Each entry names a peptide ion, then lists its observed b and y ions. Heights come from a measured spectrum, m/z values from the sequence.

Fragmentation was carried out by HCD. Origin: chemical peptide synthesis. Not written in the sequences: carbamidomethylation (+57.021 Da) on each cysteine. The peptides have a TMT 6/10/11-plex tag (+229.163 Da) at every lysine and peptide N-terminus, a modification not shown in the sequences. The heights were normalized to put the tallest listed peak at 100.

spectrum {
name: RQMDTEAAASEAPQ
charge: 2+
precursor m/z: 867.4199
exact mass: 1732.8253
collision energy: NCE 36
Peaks
(147.076, 20.0%) [y(1)] (244.129, 100.0%) [y(2)] (315.166, 8.0%) [y(3)] (386.271, 3.0%) [b(1)] (531.266, 13.0%) [b(7)++] (566.785, 25.0%) [b(8)++] (602.303, 24.0%) [b(9)++] (645.370, 1.0%) [b(3)] (645.819, 20.0%) [b(10)++] (710.340, 29.0%) [b(11)++]
(745.859, 11.0%) [b(12)++] (760.397, 16.0%) [b(4)] (990.488, 5.0%) [b(6)] (1061.525, 3.0%) [b(7)] (1132.562, 5.0%) [b(8)] (1203.599, 4.0%) [b(9)] (1290.631, 2.0%) [b(10)] (1419.674, 20.0%) [b(11)] (1490.711, 8.0%) [b(12)]
}

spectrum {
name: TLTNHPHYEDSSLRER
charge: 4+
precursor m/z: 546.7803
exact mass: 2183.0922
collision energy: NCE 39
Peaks
(175.119, 100.0%) [y(1)] (304.162, 12.0%) [y(2)] (331.218, 31.0%) [b(1)] (374.209, 54.0%) [y(6)++] (398.729, 6.0%) [b(5)++] (431.206, 17.0%) [y(10)+++] (431.723, 8.0%) [y(7)++] (444.302, 27.0%) [b(2)] (460.263, 2.0%) [y(3)] (463.557, 4.0%) [y(11)+++]
(496.244, 13.0%) [y(8)++] (515.785, 5.0%) [b(7)++] (545.350, 34.0%) [b(3)] (577.775, 53.0%) [y(9)++] (646.305, 25.0%) [y(10)++] (659.393, 66.0%) [b(4)] (694.831, 23.0%) [y(11)++] (719.352, 5.0%) [b(10)++] (747.411, 11.0%) [y(6)] (796.451, 15.0%) [b(5)]
(862.438, 7.0%) [y(7)] (991.480, 5.0%) [y(8)] (1154.544, 6.0%) [y(9)]
}

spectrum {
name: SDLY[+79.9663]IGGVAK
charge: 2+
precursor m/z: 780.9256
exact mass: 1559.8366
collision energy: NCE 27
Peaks
(317.202, 24.0%) [b(1)] (376.276, 63.0%) [y(1)] (432.229, 100.0%) [b(2)] (447.313, 44.0%) [y(2)] (545.313, 26.0%) [b(3)] (603.403, 15.0%) [y(4)] (660.424, 44.0%) [y(5)] (773.508, 21.0%) [y(6)] (788.343, 26.0%) [b(4)] (901.427, 22.0%) [b(5)]
(1015.470, 6.0%) [b(7)] (1016.538, 12.0%) [y(7)] (1114.538, 16.0%) [b(8)] (1129.622, 32.0%) [y(8)] (1185.575, 17.0%) [b(9)] (1244.649, 8.0%) [y(9)]
}

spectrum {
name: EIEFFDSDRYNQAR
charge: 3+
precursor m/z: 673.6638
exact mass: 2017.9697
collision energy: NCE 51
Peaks
(175.119, 59.0%) [y(1)] (246.156, 12.0%) [y(2)] (359.213, 100.0%) [b(1)] (374.215, 7.0%) [y(3)] (404.215, 7.0%) [y(6)++] (472.297, 41.0%) [b(2)] (488.258, 12.0%) [y(4)] (505.244, 3.0%) [y(8)++] (601.339, 52.0%) [b(3)] (651.321, 14.0%) [y(5)]
(748.408, 9.0%) [b(4)] (1010.503, 2.0%) [b(6)]
}

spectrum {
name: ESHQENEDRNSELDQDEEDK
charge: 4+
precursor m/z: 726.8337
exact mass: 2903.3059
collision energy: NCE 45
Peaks
(246.155, 1.0%) [y(2)++] (292.156, 13.0%) [b(3)++] (356.185, 28.0%) [b(4)++] (359.213, 39.0%) [b(1)] (376.276, 100.0%) [y(1)] (420.706, 12.0%) [b(5)++] (446.245, 58.0%) [b(2)] (452.211, 1.0%) [b(9)+++] (477.728, 7.0%) [b(6)++] (491.303, 65.0%) [y(2)]
(519.236, 2.0%) [b(11)+++] (542.249, 4.0%) [b(7)++] (562.250, 3.0%) [b(12)+++] (583.304, 58.0%) [b(3)] (599.762, 5.0%) [b(8)++] (620.345, 46.0%) [y(3)] (638.287, 2.0%) [b(14)+++] (677.813, 5.0%) [b(9)++] (711.362, 13.0%) [b(4)] (734.834, 5.0%) [b(10)++]
(749.388, 23.0%) [y(4)] (778.350, 7.0%) [b(11)++] (820.363, 8.0%) [y(18)+++] (840.405, 7.0%) [b(5)] (842.872, 26.0%) [b(12)++] (864.415, 17.0%) [y(5)] (899.414, 3.0%) [b(13)++] (954.448, 4.0%) [b(6)] (956.927, 16.0%) [b(14)++] (992.473, 2.0%) [y(6)]
(1078.470, 2.0%) [b(16)++] (1083.490, 5.0%) [b(7)] (1107.500, 2.0%) [y(7)] (1198.517, 11.0%) [b(8)]
}